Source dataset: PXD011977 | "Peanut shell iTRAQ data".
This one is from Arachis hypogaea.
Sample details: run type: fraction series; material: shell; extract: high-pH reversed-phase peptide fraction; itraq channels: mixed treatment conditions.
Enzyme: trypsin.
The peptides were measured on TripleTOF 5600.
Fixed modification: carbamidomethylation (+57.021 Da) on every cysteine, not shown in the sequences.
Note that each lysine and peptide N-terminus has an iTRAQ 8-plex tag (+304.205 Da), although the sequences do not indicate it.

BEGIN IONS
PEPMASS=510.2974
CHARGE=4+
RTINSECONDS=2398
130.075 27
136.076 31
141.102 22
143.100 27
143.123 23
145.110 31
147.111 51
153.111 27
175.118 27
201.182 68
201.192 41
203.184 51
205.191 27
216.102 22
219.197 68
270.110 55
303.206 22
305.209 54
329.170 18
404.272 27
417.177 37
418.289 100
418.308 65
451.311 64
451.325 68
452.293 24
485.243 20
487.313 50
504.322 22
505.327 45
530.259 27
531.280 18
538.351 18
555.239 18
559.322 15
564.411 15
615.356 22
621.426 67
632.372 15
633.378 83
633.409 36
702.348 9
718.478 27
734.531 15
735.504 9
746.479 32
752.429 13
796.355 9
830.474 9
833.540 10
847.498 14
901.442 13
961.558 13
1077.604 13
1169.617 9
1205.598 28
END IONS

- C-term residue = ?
  K, that is, lysine.

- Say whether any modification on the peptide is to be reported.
  No modification to report.

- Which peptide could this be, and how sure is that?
  LSQLTNDEVLGLK (high)

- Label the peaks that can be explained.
  b1 418.289, b3 633.378, y1 451.325, y3 621.426, b2-H2O 487.313, b2 505.327, b4 746.479, a4 718.478, y2 564.411, b6 961.558

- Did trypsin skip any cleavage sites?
  The peptide contains none.

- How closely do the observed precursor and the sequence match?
  The mass error is -16.0 ppm, as the calculated m/z is 510.3056.

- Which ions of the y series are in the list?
  y1, y2 and y3.